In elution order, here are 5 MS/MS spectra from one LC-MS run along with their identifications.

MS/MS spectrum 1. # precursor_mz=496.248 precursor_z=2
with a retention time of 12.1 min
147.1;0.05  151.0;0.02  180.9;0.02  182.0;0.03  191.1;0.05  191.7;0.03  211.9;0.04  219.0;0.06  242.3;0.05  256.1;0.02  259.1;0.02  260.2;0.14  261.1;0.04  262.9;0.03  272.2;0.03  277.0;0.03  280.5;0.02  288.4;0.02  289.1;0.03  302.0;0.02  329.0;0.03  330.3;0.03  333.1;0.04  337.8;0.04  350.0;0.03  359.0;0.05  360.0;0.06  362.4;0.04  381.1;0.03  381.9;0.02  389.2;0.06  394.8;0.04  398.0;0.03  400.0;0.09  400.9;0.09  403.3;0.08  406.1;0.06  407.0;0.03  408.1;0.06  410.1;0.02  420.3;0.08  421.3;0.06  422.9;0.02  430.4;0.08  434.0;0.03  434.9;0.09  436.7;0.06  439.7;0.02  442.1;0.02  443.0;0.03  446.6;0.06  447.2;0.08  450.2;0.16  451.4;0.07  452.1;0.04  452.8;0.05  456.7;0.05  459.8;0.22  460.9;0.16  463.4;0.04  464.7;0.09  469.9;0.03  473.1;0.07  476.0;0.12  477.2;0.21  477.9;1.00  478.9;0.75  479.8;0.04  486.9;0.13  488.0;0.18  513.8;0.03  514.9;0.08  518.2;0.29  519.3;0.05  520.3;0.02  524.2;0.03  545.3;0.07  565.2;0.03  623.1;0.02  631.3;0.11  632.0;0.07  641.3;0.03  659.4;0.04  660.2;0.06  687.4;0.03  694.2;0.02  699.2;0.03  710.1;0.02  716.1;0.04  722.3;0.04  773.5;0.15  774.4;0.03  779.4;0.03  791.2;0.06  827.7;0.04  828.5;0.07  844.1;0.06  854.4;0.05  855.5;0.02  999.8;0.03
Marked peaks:
147.1	y1
260.2	y2
659.4	y6
773.5	y7
333.1	b3
447.2	b4
828.5	b8-NH3
191.1	a2
774.4	y7 M+1
Top candidate: M(+15.99)ANNDAVLK
Match probability: 0.90
Chemical formula: C40H70N12O15S
Bonds covered: 5 of 8
Species: Homo sapiens
Observed mass: 990.481 Da
Stretches of unproven order: M1-A2, D5-V7

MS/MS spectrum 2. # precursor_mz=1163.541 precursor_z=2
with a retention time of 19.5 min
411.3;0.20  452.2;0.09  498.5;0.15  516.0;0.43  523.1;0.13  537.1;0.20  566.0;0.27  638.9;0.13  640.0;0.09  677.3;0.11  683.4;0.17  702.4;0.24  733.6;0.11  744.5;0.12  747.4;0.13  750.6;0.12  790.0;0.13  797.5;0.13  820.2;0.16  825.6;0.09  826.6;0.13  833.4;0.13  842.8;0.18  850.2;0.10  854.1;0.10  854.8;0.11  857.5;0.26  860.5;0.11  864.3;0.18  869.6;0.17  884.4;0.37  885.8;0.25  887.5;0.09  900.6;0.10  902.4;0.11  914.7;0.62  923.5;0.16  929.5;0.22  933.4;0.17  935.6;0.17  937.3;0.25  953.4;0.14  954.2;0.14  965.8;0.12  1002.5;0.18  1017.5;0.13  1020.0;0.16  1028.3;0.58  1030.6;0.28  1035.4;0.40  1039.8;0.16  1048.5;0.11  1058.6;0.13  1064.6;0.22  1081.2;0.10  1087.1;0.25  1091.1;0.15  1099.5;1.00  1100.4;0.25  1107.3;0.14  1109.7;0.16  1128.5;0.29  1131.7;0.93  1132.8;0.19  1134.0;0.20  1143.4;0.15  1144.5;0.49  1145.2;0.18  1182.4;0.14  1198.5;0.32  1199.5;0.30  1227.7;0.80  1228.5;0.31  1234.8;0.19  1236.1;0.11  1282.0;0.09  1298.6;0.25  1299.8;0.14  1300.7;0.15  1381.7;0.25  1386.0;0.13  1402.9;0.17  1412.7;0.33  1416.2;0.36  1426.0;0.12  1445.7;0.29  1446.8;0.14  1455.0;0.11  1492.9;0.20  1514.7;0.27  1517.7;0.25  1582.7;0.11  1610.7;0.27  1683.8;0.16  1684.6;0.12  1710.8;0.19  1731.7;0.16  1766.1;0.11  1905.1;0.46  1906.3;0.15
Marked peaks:
914.7	y7
1028.3	y8
1099.5	y9
1198.5	y10
1020.0	y17²⁺
516.0	b5
1128.5	b10
1227.7	b11
1298.6	b12
1412.7	b13
1905.1	b17
864.3	b8-H2O
1100.4	y9 M+1
1199.5	y10 M+1
1299.8	b12 M+1
1906.3	b17 M+1
Top candidate: ASEDLKTHM(+15.99)VVANTM(+15.99)EDFQK
Match probability: 0.90
Chemical formula: C97H156N26O36S2
Bonds covered: 7 of 19
Species: Homo sapiens
Observed mass: 2325.067 Da
Stretches of unproven order: A1-E3, D4-L5, K6-V10, T14-D17, F18-K20

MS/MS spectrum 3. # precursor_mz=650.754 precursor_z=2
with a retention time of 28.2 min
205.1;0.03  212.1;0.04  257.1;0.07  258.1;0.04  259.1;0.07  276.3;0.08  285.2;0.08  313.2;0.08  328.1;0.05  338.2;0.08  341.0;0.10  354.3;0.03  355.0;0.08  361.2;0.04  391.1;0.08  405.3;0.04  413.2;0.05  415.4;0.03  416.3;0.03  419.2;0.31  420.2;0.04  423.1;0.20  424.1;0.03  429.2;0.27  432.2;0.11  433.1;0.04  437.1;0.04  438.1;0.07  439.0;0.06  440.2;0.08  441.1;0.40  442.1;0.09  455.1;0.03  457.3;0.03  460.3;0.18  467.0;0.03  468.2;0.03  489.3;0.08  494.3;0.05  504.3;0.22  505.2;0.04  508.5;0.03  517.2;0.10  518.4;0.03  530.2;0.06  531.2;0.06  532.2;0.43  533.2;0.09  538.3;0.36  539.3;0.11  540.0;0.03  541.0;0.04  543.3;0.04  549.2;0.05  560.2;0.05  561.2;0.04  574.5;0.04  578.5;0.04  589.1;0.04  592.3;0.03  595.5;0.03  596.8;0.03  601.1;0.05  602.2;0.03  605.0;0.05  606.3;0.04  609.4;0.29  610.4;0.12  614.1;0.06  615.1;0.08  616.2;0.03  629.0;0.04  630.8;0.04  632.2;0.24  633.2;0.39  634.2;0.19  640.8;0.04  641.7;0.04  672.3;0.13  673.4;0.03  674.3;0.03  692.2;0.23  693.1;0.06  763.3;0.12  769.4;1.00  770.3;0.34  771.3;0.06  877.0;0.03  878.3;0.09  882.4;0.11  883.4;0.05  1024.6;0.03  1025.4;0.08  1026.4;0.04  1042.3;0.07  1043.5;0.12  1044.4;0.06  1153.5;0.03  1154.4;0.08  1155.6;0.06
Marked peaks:
276.3	y2
423.1	y3
538.3	y4
609.4	y5
769.4	y6
882.4	y7
259.1	b2
419.2	b3
532.2	b4
692.2	b5
763.3	b6
878.3	b7
1025.4	b8
1154.4	b9
405.3	y3-H2O
592.3	y5-NH3
674.3	b5-H2O
391.1	a3
420.2	b3 M+1
424.1	y3 M+1
533.2	b4 M+1
539.3	y4 M+1
610.4	y5 M+1
693.1	b5 M+1
770.3	y6 M+1
883.4	y7 M+1
1026.4	b8 M+1
1155.6	b9 M+1
Top candidate: (-17.03)-QM(+15.99)C(+57.02)IC(+57.02)ADFEK
Match probability: 0.99
Chemical formula: C53H81N13O19S3
Bonds covered: 8 of 9
Species: Homo sapiens
Observed mass: 1299.493 Da
Stretches of unproven order: Q1-M2

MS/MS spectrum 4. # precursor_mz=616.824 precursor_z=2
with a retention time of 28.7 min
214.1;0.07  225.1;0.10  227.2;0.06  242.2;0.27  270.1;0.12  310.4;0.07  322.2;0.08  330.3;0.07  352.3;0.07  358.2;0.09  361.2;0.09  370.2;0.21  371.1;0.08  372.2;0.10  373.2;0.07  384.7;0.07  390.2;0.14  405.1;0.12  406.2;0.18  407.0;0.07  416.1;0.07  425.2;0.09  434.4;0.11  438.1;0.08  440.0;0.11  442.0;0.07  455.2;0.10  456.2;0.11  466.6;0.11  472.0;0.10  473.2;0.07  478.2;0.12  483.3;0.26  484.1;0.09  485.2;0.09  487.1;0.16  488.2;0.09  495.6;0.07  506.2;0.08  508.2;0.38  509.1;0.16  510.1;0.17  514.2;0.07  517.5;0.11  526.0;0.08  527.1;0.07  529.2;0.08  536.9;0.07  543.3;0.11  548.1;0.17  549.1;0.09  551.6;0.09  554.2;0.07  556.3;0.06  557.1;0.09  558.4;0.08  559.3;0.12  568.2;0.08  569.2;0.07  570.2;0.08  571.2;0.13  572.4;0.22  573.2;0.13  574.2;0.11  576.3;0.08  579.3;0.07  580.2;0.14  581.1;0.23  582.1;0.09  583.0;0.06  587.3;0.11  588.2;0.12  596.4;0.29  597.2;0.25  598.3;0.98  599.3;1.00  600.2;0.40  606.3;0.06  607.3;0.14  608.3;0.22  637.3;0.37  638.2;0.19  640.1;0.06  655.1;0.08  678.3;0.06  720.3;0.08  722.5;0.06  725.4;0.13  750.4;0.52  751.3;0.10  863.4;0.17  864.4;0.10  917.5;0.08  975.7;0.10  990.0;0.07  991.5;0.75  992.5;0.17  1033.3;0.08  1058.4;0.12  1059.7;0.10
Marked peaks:
322.2	y2
508.2	y3
637.3	y4
750.4	y5
863.4	y6
991.5	y7
242.2	b2
370.2	b3
483.3	b4
596.4	b5
725.4	b6
225.1	b2-NH3
352.3	b3-H2O
579.3	b5-NH3
214.1	a2
484.1	b4 M+1
509.1	y3 M+1
638.2	y4 M+1
751.3	y5 M+1
864.4	y6 M+1
992.5	y7 M+1
Top candidate: LQQLLEWM(+15.99)R
Match probability: 0.99
Chemical formula: C55H89N15O15S
Bonds covered: 6 of 8
Species: Homo sapiens
Observed mass: 1231.633 Da
Stretches of unproven order: L1-Q2, M8-R9

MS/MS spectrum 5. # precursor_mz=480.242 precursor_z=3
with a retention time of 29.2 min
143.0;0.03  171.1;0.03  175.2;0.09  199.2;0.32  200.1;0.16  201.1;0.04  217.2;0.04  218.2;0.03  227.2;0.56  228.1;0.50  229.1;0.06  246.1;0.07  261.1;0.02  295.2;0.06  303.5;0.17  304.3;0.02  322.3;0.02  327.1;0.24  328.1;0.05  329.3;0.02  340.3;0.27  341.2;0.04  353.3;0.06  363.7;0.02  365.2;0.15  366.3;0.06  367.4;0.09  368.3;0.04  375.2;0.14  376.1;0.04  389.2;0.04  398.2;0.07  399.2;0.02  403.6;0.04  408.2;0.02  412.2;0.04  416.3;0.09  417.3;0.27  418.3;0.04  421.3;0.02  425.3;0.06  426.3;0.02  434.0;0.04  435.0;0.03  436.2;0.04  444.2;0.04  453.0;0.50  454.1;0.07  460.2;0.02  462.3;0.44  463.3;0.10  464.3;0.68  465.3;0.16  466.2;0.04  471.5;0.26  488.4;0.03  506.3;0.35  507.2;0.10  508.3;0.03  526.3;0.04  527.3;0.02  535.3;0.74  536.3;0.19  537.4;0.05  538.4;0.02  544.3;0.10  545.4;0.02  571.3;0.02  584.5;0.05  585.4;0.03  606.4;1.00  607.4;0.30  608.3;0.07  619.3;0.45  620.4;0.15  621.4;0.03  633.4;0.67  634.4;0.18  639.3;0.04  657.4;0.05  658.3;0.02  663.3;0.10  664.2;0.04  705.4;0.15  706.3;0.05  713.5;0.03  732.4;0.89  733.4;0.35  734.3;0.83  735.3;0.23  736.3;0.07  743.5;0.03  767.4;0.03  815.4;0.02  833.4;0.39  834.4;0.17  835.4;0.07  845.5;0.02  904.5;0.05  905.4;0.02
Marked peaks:
365.2	y3
464.3	y4
535.3	y5
606.4	y6
303.5	y6²⁺
705.4	y7
261.1	b2
663.3	b5
734.3	b6
833.4	b7
417.3	b7²⁺
904.5	b8
453.0	b8²⁺
465.3	y4 M+1
536.3	y5 M+1
607.4	y6 M+1
664.2	b5 M+1
706.3	y7 M+1
735.3	b6 M+1
834.4	b7 M+1
905.4	b8 M+1
Top candidate: M(+15.99)LLC(+57.02)EAVAAVM(+15.99)AK
Match probability: 0.99
Chemical formula: C60H107N15O19S3
Bonds covered: 7 of 12
Species: Homo sapiens
Observed mass: 1437.704 Da
Stretches of unproven order: M1-L2, L3-E5, M11-K13

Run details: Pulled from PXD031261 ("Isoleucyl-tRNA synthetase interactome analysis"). Organism(s): Homo sapiens. Experimental condition: strain: HEK293T; material: cells (anti-Flag affinity purification eluate); treatment: bait: Flag-tagged IARS1 construct; extract: anti-Flag immunoprecipitation, in-gel trypsin digest. Peptides were produced with trypsin as the protease. Data acquired on Orbitrap Fusion Lumos. Low-resolution MS/MS; allow 0.5 m/z on fragment masses.